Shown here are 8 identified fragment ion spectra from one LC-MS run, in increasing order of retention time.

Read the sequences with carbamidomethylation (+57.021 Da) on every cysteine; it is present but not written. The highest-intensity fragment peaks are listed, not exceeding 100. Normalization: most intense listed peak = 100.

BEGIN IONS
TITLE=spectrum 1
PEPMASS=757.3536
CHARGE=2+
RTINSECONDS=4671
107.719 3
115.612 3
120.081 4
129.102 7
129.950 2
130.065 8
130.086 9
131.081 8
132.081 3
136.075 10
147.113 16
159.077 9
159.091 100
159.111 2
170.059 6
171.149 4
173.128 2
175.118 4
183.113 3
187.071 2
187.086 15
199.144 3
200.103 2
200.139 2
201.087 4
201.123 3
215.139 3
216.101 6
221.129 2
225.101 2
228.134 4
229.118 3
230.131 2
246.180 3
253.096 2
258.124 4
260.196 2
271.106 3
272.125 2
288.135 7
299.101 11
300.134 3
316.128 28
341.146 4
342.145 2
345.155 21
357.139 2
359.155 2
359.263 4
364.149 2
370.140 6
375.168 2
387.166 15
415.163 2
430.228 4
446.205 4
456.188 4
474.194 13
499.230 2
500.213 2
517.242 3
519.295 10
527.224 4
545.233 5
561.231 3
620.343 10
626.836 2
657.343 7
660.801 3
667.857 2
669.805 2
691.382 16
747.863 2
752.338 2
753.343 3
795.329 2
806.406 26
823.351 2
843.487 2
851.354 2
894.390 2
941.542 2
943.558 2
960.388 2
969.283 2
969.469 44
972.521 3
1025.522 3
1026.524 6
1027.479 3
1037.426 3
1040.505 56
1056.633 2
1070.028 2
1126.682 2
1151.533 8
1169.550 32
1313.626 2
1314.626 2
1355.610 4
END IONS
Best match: SAWEAYDATCLVK [0.99]
Calculated monoisotopic mass: 1512.6919 Da | Backbone bonds with an ion: 11 of 12 | Stretches of unproven order: S1-A2
Ion assignments: {"129.102": "y1-H2O", "130.086": "y1-NH3", "131.081": "a2", "136.075": "imm(Y)", "147.113": "y1", "159.077": "b2", "159.091": "imm(W)", "187.071": "internal DA", "201.087": "internal EA", "230.131": "internal AW-CO", "246.180": "y2", "258.124": "internal AW", "288.135": "internal WE-CO", "316.128": "internal WE", "345.155": "b3", "359.263": "y3", "364.149": "internal EAY", "375.168": "internal TCL", "387.166": "internal AWE", "446.205": "a4", "456.188": "b4-H2O", "474.194": "b4", "517.242": "a5", "519.295": "y4", "527.224": "b5-H2O", "545.233": "b5", "620.343": "y5", "669.805": "y11-NH3(2+)", "691.382": "y6", "806.406": "y7", "969.469": "y8", "1040.505": "y9", "1151.533": "y10-H2O", "1169.550": "y10"}

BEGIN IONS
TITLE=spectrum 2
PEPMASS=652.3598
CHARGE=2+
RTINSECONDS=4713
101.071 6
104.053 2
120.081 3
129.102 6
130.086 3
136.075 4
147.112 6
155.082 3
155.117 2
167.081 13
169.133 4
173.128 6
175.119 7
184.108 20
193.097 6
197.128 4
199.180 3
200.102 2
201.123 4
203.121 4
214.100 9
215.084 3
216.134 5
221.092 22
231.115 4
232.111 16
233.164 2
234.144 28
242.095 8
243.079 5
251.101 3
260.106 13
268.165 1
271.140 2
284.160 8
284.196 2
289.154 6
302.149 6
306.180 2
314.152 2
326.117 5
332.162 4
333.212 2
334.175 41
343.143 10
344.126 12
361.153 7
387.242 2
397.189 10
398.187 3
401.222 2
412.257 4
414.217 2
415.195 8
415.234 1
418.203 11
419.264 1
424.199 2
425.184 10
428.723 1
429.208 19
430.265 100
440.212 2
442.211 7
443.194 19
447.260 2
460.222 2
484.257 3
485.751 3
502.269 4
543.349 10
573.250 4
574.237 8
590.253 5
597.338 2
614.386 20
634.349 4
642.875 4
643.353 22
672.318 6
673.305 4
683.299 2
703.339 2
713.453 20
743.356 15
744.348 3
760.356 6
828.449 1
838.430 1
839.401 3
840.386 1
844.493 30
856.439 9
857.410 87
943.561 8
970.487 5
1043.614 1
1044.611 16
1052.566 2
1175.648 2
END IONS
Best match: QMTVMVAIPVSK [0.99]
Calculated monoisotopic mass: 1302.7040 Da | Backbone bonds with an ion: 11 of 11 | Stretches of unproven order: none
Ion assignments: {"101.071": "a1", "104.053": "imm(M)", "129.102": "y1-H2O", "130.086": "y1-NH3", "147.112": "y1", "169.133": "internal PV-CO", "173.128": "internal TV-CO", "197.128": "internal PV", "201.123": "internal TV", "203.121": "internal VM-CO", "216.134": "y2-H2O", "231.115": "internal VM", "232.111": "a2", "234.144": "y2", "242.095": "b2-H2O", "243.079": "b2-NH3", "260.106": "b2", "284.160": "internal PVS", "284.196": "internal VAI", "314.152": "internal MTV-H2O", "332.162": "internal MTV", "333.212": "y3", "343.143": "b3-H2O", "344.126": "b3-NH3", "361.153": "b3", "401.222": "internal VMVA", "412.257": "y4-H2O", "415.234": "internal MVAI", "430.265": "y4", "442.211": "b4-H2O", "443.194": "b4-NH3", "460.222": "b4", "543.349": "y5", "573.250": "b5-H2O", "574.237": "b5-NH3", "614.386": "y6", "643.353": "precursor-H2O(2+)", "672.318": "b6-H2O", "673.305": "b6-NH3", "713.453": "y7", "743.356": "b7-H2O", "844.493": "y8", "856.439": "b8-H2O", "943.561": "y9", "1044.611": "y10", "1052.566": "b10-H2O", "1175.648": "y11"}

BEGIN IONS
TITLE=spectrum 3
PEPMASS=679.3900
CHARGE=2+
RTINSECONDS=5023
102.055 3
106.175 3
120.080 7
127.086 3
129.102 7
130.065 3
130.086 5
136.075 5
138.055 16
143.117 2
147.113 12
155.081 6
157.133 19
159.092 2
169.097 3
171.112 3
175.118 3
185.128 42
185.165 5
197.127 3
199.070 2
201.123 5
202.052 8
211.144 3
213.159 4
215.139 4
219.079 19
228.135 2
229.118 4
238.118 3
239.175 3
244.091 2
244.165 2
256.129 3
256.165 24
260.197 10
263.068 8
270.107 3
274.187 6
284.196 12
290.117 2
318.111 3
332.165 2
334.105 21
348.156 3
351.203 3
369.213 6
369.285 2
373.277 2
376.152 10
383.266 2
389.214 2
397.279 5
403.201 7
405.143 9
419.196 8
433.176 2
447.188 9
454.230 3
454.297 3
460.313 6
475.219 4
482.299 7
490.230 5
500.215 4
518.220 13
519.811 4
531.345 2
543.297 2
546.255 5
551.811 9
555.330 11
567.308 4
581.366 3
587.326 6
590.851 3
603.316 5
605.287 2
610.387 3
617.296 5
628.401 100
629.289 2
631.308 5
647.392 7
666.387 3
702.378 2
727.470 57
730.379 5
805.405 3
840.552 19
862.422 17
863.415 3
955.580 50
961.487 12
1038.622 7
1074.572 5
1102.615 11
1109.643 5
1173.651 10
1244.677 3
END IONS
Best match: LAAM[+15.9949]DIVPASLLK [0.99]
Calculated monoisotopic mass: 1356.7687 Da | Backbone bonds with an ion: 12 of 12 | Protein match: DNA gyrase subunit A, chloroplastic/mitochondrial (AXG93_3218s1270, A0A176WHT3) | Position in protein: 839-851 | Stretches of unproven order: none
Ion assignments: {"129.102": "y1-H2O", "130.086": "y1-NH3", "147.113": "y1", "157.133": "a2", "169.097": "internal PA", "185.128": "b2", "185.165": "internal IV-CO", "197.127": "internal VP", "201.123": "internal SL", "213.159": "internal IV", "219.079": "internal AM[+15.9949]", "229.118": "internal DI", "238.118": "internal PAS-H2O", "256.129": "internal PAS", "256.165": "b3", "260.197": "y2", "263.068": "internal M[+15.9949]D", "290.117": "internal AAM[+15.9949]", "334.105": "internal AM[+15.9949]D", "369.213": "internal PASL", "373.277": "y3", "376.152": "internal M[+15.9949]DI", "403.201": "b4", "405.143": "internal AAM[+15.9949]D", "447.188": "internal AM[+15.9949]DI", "454.230": "b5-CH4SO", "460.313": "y4", "475.219": "internal M[+15.9949]DIV", "482.299": "internal PASLL", "500.215": "b5-H2O", "519.811": "y10-CH4SO(2+)", "531.345": "y5", "543.297": "y10-NH3(2+)", "551.811": "y10(2+)", "555.330": "y11-CH4SO(2+)", "587.326": "y11(2+)", "603.316": "a6", "610.387": "y6-H2O", "628.401": "y6", "631.308": "b6", "647.392": "precursor-CH4SO(2+)", "727.470": "y7", "730.379": "b7", "840.552": "y8", "955.580": "y9", "1038.622": "y10-CH4SO", "1102.615": "y10", "1173.651": "y11", "1244.677": "y12"}

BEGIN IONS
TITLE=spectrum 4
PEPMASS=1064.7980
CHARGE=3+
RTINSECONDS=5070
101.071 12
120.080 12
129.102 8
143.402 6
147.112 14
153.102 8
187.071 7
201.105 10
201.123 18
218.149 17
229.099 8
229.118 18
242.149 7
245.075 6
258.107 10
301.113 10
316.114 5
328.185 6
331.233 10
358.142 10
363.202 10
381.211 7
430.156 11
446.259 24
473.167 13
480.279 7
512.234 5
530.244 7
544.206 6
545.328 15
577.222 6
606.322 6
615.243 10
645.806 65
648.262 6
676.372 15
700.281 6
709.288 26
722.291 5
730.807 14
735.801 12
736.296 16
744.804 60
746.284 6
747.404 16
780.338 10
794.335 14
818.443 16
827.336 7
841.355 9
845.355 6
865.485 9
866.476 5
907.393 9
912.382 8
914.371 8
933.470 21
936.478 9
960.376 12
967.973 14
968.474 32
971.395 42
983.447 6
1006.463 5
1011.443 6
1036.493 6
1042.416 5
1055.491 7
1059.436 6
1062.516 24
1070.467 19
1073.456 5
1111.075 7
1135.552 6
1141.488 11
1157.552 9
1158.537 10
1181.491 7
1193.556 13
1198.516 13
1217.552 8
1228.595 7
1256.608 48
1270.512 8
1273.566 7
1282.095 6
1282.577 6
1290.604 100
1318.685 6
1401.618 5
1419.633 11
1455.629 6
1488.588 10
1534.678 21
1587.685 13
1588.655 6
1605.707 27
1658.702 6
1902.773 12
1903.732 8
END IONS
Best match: GDQEFAEQHVEM[+15.9949]AVADEPMEDAAMVDIAK [0.99]
Calculated monoisotopic mass: 3191.3733 Da | Backbone bonds with an ion: 23 of 28 | Stretches of unproven order: G1-Q3, E7-H9, E11-M12
Ion assignments: {"101.071": "imm(Q)", "120.080": "imm(F)", "129.102": "y1-H2O", "147.112": "y1", "187.071": "internal AD", "201.105": "internal PM-CO", "201.123": "y2-NH3", "218.149": "y2", "229.099": "internal PM", "229.118": "internal VE", "242.149": "internal AVA", "245.075": "internal DE", "258.107": "internal QE", "301.113": "b3", "316.114": "internal ADE", "328.185": "internal VDI", "331.233": "y3", "358.142": "internal EPM", "430.156": "b4", "446.259": "y4", "473.167": "internal DEPM", "544.206": "internal PMEDA", "545.328": "y5", "577.222": "b5", "615.243": "internal PMEDAA", "645.806": "y12(2+)", "648.262": "b6", "676.372": "y6", "700.281": "b12-H2O(2+)", "709.288": "b12(2+)", "735.801": "b13-H2O(2+)", "736.296": "b13-NH3(2+)", "744.804": "b13(2+)", "747.404": "y7", "794.335": "b14(2+)", "818.443": "y8", "933.470": "y9", "1042.416": "b9", "1062.516": "y10", "1141.488": "b10", "1193.556": "y11", "1273.566": "y12-NH3", "1290.604": "y12", "1401.618": "y13-H2O", "1419.633": "y13", "1488.588": "b13", "1534.678": "y14", "1587.685": "b14", "1605.707": "y15", "1658.702": "b15", "1902.773": "b17"}

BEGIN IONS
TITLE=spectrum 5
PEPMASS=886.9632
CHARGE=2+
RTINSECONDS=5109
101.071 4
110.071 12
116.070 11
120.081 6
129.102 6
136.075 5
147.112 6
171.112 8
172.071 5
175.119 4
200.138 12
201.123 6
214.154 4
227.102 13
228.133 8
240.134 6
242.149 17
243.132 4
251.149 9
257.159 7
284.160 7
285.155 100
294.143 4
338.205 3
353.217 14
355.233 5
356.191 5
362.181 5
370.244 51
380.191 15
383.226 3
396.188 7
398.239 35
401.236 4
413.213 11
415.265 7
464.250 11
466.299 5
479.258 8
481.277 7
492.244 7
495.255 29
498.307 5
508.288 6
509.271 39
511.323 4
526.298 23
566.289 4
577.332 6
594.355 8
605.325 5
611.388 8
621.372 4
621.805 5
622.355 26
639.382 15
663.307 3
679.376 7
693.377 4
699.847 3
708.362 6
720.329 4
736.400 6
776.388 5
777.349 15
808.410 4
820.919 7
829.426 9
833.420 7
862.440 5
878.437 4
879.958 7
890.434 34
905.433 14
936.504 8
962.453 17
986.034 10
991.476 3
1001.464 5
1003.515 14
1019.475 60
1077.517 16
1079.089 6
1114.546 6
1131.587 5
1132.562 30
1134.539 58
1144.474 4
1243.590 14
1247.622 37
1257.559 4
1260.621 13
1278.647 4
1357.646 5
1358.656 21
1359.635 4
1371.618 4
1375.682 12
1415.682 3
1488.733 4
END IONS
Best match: LGNIQLGGPDDVVHLEP [0.99]
Calculated monoisotopic mass: 1771.9105 Da | Backbone bonds with an ion: 10 of 16 | Protein match: Stomatal closure-related actin-binding protein 1 (AXG93_402s1170, A0A176WCP6) | Position in protein: 471-487 | Stretches of unproven order: L1-G2, G8-D10, D11-V13, L15-E16
Ion assignments: {"101.071": "imm(Q)", "110.071": "imm(H)", "116.070": "y1", "171.112": "b2", "172.071": "internal GN", "200.138": "internal NI-CO", "214.154": "internal IQ-CO", "227.102": "y2-H2O", "228.133": "internal NI", "242.149": "internal IQ", "243.132": "internal LE", "251.149": "internal HL", "257.159": "a3", "285.155": "b3", "355.233": "internal IQL", "356.191": "internal NIQ", "362.181": "internal HLE-H2O", "370.244": "a4", "380.191": "internal HLE", "398.239": "b4", "413.213": "internal GNIQ", "479.258": "internal VHLE", "495.255": "y4", "508.288": "b5-H2O", "509.271": "b5-NH3", "526.298": "b5", "611.388": "a6", "621.372": "b6-H2O", "622.355": "b6-NH3", "639.382": "b6", "663.307": "internal PDDVVH", "679.376": "b7-NH3", "699.847": "b14-NH3(2+)", "708.362": "b14(2+)", "736.400": "b8-NH3", "808.410": "y7", "820.919": "b16-NH3(2+)", "829.426": "b16(2+)", "878.437": "precursor-NH3(2+)", "905.433": "y8-H2O", "1077.517": "y10", "1134.539": "y11", "1247.622": "y12", "1358.656": "y13-NH3", "1375.682": "y13"}

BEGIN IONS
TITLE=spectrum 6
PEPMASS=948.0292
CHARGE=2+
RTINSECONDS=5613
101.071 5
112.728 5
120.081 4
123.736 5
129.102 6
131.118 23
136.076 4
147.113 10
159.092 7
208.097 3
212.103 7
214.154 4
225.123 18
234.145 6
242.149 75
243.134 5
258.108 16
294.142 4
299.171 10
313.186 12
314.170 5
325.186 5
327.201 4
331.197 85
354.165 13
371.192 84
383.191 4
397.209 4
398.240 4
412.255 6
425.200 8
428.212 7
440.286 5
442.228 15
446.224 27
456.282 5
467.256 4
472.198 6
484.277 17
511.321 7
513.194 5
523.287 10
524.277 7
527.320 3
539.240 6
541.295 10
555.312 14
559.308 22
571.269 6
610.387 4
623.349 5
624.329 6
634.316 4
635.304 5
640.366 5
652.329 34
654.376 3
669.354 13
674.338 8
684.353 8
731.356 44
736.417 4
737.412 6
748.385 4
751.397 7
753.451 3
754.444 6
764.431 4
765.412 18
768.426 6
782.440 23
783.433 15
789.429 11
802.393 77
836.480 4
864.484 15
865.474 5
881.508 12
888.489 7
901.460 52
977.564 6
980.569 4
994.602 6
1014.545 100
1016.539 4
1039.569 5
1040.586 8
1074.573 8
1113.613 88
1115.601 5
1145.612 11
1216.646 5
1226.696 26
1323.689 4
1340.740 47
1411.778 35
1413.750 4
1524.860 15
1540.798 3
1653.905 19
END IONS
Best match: LQELANLVLVAGDIDPSK [0.99]
Calculated monoisotopic mass: 1894.0411 Da | Backbone bonds with an ion: 16 of 17 | Protein match: Sucrose synthase (MARPO_0122s0057, A0A2R6W9W3) | Position in protein: 595-612 | Stretches of unproven order: L1-Q2
Ion assignments: {"101.071": "imm(Q)", "129.102": "y1-H2O", "147.113": "y1", "214.154": "a2", "225.123": "b2-NH3", "234.145": "y2", "242.149": "b2", "243.134": "internal EL", "258.108": "internal QE", "299.171": "internal LAN", "313.186": "y3-H2O", "314.170": "y3-NH3", "327.201": "internal NLV", "331.197": "y3", "354.165": "b3-NH3", "371.192": "b3", "398.240": "internal ANLV", "412.255": "internal LANL", "428.212": "y4-H2O", "440.286": "internal NLVL", "442.228": "y9-H2O(2+)", "446.224": "y4", "456.282": "a4", "484.277": "b4", "527.320": "a5", "541.295": "y5-H2O", "555.312": "b5", "559.308": "y5", "652.329": "b6-NH3", "669.354": "b6", "674.338": "y6", "731.356": "y7", "754.444": "a7", "764.431": "b7-H2O", "765.412": "b7-NH3", "782.440": "b7", "802.393": "y8", "864.484": "b8-NH3", "881.508": "b8", "901.460": "y9", "977.564": "b9-NH3", "1014.545": "y10", "1113.613": "y11", "1226.696": "y12", "1340.740": "y13", "1411.778": "y14", "1524.860": "y15", "1653.905": "y16"}

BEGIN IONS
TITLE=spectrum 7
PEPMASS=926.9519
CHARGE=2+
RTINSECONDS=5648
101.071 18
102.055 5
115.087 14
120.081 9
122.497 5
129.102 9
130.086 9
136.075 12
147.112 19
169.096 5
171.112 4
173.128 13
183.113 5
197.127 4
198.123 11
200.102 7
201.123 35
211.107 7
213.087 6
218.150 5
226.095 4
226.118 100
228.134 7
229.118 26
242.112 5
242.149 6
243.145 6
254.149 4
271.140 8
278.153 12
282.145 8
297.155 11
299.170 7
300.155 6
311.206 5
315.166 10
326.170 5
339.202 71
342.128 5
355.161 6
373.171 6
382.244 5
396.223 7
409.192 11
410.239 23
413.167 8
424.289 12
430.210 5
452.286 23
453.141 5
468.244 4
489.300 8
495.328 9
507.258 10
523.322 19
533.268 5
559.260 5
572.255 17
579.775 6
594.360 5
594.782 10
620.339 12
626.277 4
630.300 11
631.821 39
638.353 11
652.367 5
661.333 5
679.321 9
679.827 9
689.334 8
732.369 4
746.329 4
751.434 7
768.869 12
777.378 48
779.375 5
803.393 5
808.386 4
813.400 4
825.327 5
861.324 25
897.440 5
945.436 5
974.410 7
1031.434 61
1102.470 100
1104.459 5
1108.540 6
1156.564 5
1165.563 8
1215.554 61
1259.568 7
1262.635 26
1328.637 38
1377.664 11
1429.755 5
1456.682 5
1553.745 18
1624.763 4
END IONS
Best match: EVAPQLIAGICEYMMK [0.99]
Calculated monoisotopic mass: 1851.8933 Da | Backbone bonds with an ion: 13 of 15 | Stretches of unproven order: E1-V2, C11-E12
Ion assignments: {"101.071": "imm(Q)", "102.055": "a1", "129.102": "y1-H2O", "130.086": "y1-NH3", "136.075": "imm(Y)", "147.112": "y1", "169.096": "internal AP", "171.112": "internal VA", "198.123": "internal PQ-CO", "201.123": "a2", "211.107": "b2-H2O", "226.118": "internal PQ", "229.118": "b2", "242.149": "internal QL", "278.153": "y2", "282.145": "b3-H2O", "297.155": "internal APQ", "300.155": "b3", "339.202": "internal PQL", "396.223": "internal VAPQ", "409.192": "y3", "410.239": "internal APQL", "452.286": "internal PQLI", "453.141": "internal CEY", "507.258": "b5-H2O", "523.322": "internal PQLIA", "572.255": "y4", "620.339": "b6-H2O", "638.353": "b6", "751.434": "b7", "768.869": "y13-NH3(2+)", "777.378": "y13(2+)", "861.324": "y6", "974.410": "y7", "1031.434": "y8", "1102.470": "y9", "1215.554": "y10", "1328.637": "y11", "1456.682": "y12", "1553.745": "y13"}

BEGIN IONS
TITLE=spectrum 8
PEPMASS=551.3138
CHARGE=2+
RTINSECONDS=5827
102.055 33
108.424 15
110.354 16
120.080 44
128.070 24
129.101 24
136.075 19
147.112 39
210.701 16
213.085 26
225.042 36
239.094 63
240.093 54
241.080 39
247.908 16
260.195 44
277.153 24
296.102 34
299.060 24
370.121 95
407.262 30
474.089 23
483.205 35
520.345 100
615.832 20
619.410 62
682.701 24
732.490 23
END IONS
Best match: [-17.0265]-QEELVLFLK [0.99]
Calculated monoisotopic mass: 1100.6118 Da | Backbone bonds with an ion: 7 of 8 | Stretches of unproven order: Q1-E2
Ion assignments: {"102.055": "imm(E)", "120.080": "imm(F)", "129.101": "y1-H2O", "147.112": "y1", "213.085": "a2", "241.080": "b2", "260.195": "y2", "370.121": "b3", "407.262": "y3", "483.205": "b4", "520.345": "y4", "619.410": "y5", "732.490": "y6"}

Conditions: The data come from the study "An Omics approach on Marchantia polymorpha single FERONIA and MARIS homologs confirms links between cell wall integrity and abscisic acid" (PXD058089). Derived from Marchantia polymorpha. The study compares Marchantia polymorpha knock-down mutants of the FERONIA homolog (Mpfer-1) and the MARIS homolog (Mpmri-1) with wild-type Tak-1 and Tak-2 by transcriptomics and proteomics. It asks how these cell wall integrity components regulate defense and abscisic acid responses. Experimental condition: run type: fraction series; material: thallus with rhizoids; pooled conditions: Tak-1, Tak-2, Mpfer-1, Mpmri-1; extract: strong cation exchange fractionation; fraction: SCX fraction 5. Cleavage enzyme: trypsin. Mass spectrometer: Q Exactive Plus. Fragmentation method: HCD.